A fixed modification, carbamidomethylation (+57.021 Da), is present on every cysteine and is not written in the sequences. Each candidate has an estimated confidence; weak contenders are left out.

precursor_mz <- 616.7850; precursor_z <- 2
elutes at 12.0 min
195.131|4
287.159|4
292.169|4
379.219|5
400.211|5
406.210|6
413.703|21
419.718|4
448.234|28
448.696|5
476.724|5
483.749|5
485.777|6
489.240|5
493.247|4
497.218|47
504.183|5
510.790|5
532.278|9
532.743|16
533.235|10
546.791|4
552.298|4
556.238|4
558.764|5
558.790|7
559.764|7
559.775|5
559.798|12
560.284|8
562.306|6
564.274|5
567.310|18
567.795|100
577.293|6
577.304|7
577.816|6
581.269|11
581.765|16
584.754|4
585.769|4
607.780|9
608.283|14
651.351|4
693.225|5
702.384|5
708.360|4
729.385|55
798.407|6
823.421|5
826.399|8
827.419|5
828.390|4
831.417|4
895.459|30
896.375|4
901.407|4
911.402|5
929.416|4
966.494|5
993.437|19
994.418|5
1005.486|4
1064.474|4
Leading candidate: APAPS(+79.97)PAKEER (near certain)
Mods: phosphorylation on S5 | Formula: C49H82N15O20P | Share of listed intensity explained: 60% | Bonds covered: 6 of 10 | Protein match: Paralemmin-1 (PALM, O75781) | Position in protein: 120-130 | Protein's organism: Homo sapiens | Order not shown by the fragments: P6-E9, E10-R11
Assigned peaks: 406.210 [b(5)-H3PO4], 448.234 [y(8)-H3PO4^2+], 448.696 [y(7)^2+], 483.749 [y(9)-H3PO4^2+], 497.218 [y(8)^2+], 504.183 [b(5)], 532.278 [y(10)-H3PO4^2+], 532.743 [y(9)^2+], 567.795 [precursor-H3PO4^2+], 581.269 [y(10)^2+], 607.780 [precursor-H2O^2+], 608.283 [precursor-NH3^2+], 702.384 [b(8)-H3PO4], 729.385 [y(6)], 798.407 [y(7)-H3PO4], 895.459 [y(8)-H3PO4], 896.375 [y(7)], 911.402 [b(9)-H2O], 929.416 [b(9)], 966.494 [y(9)-H3PO4], 993.437 [y(8)], 1064.474 [y(9)]

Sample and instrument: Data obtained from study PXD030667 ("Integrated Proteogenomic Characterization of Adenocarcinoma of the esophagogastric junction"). The sample material stems from Homo sapiens. Tissue ground in liquid nitrogen, Triton X-100 lysis, TCA precipitation, trypsin digestion; IMAC phosphopeptide enrichment for phosphoproteome; nanoElute nanoLC on 25 cm C18 column, timsTOF Pro in PASEF mode. The protein sample was treated with trypsin for digestion.